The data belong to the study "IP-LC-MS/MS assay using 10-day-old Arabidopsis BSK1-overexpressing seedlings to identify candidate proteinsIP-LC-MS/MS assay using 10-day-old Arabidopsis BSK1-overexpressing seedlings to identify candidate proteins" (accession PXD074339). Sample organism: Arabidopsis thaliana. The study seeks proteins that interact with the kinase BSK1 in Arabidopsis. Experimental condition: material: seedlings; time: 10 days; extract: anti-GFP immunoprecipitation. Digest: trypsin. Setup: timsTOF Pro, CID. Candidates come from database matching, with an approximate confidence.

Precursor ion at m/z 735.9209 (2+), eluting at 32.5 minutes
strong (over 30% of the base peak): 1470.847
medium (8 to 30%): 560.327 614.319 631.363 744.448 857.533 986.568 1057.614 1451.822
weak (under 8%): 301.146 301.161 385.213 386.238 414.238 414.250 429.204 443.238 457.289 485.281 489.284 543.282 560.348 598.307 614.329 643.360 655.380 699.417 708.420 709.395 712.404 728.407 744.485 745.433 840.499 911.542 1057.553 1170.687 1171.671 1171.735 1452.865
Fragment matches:
489.284 y4
560.327 y5
631.363 y6
744.448 y7
857.533 y8
986.568 y9
1057.614 y10
1170.687 y11
643.360 y12++
301.146 b3
414.238 b4
485.281 b5
614.319 b6
840.499 b8
911.542 b9
414.250 y3-H2O
543.282 y5-NH3
614.329 y6-NH3
709.395 b7-H2O
1470.847 prec
429.204 int. DLAE
First choice: GKDLAELIAAGREK
Match probability: 99%
Modified residues: none
Chemical formula: C63H111N19O21
Theoretical neutral mass: 1469.8202 Da
Error: +4.8 ppm
Observed mass: 1469.827 Da